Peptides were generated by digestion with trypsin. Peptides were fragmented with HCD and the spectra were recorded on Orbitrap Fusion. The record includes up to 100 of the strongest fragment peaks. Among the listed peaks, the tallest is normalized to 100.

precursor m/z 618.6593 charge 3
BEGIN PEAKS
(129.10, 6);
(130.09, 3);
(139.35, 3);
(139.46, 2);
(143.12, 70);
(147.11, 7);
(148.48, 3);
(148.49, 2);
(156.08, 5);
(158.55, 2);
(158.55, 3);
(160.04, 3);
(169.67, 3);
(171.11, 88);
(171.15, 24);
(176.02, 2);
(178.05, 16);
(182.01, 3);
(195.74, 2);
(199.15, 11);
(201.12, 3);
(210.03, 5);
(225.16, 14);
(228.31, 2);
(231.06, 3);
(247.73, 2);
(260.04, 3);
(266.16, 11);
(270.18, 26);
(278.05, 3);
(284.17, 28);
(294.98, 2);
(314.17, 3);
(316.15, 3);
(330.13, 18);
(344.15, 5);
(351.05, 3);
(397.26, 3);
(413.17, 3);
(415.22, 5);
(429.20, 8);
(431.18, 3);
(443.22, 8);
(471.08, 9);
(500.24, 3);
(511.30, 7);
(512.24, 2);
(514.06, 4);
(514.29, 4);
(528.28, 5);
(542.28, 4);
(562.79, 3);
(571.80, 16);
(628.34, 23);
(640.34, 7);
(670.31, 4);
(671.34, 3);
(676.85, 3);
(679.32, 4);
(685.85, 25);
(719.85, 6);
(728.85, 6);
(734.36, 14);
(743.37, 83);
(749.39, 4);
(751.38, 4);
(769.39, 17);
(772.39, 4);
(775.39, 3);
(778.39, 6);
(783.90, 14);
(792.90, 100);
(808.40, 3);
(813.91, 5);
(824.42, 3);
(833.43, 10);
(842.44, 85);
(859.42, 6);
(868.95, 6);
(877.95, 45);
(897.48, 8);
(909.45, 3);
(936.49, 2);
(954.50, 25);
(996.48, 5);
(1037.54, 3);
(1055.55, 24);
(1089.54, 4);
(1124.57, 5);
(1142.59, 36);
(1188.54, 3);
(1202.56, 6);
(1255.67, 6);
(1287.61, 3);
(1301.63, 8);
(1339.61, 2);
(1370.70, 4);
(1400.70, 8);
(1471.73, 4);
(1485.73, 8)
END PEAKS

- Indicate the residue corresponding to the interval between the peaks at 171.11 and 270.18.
  The step is 99.07; valine (V) has residue mass 99.07 and matches it.

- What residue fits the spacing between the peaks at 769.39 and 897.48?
  They sit 128.09 apart, and that matches lysine (K) (residue mass 128.09).

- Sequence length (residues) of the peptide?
  Residue count: 17.

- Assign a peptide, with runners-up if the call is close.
  VAVVDDLSTGKEENIHK 0.99

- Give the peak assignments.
  147.11: y1, 284.17: y2, 397.26: y3, 511.30: y4, 640.34: y5, 769.39: y6, 897.48: y7, 954.50: y8, 1055.55: y9, 528.28: y9^2+, 1142.59: y10, 571.80: y10^2+, 1255.67: y11, 628.34: y11^2+, 1370.70: y12, 685.85: y12^2+, 1485.73: y13, 743.37: y13^2+, 792.90: y14^2+, 842.44: y15^2+, 877.95: y16^2+, 171.11: b2, 270.18: b3, 129.10: y1-18, 130.09: y1-17, 266.16: y2-18, 751.38: y6-18, 936.49: y8-18, 1037.54: y9-18, 1124.57: y10-18, 562.79: y10-18^2+, 676.85: y12-18^2+, 734.36: y13-18^2+, 783.90: y14-18^2+, 833.43: y15-18^2+, 868.95: y16-18^2+, 143.12: a2, 171.15: internal VV-28, 199.15: internal VV, 201.12: internal LS, 231.06: internal DD, 314.17: internal VVD, 316.15: internal DLS, 330.13: internal VDD, 344.15: internal DDL, 429.20: internal VVDD, 431.18: internal DDLS, 443.22: internal VDDL